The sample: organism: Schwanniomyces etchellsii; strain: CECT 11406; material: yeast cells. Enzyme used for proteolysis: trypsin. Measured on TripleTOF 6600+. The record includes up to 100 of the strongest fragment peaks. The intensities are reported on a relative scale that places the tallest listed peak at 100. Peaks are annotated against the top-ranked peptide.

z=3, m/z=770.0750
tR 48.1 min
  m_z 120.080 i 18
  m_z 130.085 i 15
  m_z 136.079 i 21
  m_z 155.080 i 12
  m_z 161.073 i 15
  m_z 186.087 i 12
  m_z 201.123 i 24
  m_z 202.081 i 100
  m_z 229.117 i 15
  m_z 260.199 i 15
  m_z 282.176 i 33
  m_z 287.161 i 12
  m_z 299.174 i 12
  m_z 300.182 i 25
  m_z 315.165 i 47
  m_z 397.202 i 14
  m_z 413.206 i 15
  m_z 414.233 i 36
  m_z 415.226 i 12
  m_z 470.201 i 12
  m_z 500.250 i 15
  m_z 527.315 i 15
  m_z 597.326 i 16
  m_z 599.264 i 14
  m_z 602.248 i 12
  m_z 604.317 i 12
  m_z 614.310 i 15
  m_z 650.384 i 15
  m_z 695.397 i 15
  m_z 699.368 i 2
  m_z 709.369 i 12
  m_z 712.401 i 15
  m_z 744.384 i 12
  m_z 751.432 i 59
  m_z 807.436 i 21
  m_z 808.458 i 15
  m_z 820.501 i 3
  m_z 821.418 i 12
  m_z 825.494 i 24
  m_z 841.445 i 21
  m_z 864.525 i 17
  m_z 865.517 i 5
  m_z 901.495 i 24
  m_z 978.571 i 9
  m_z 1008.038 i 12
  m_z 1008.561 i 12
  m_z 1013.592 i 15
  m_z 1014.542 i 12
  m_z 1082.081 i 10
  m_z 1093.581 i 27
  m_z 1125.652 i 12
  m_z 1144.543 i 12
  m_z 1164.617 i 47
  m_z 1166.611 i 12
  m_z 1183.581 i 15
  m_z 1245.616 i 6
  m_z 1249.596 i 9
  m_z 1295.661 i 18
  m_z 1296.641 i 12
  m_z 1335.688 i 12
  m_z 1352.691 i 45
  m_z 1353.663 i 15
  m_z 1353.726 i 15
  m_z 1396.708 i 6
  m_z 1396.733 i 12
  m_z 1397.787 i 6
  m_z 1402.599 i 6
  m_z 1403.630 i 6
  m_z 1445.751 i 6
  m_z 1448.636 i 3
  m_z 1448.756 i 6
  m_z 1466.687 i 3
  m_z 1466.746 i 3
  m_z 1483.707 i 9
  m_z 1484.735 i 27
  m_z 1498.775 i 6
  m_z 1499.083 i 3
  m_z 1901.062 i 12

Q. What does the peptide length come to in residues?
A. 21 residues long.

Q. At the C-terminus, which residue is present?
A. K, that is, lysine.

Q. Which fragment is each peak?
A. {"y1-NH3": 130.085, "imm. Y": 136.079, "GQ internal": 186.087, "b2": 202.081, "y2": 260.199, "b3": 315.165, "b4-NH3": 397.202, "b4": 414.233, "b5": 527.315, "y5": 650.384, "b7": 712.401, "y6": 751.432, "b8-NH3": 808.458, "b8": 825.494, "y7": 864.525, "y8": 978.571, "y9": 1093.581, "y10": 1164.617, "y11": 1295.661, "y12": 1352.691, "y13-NH3": 1466.687, "y13": 1483.707}

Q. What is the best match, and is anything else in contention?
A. SNIVLGQLMGMADNITYNLIK - 0.99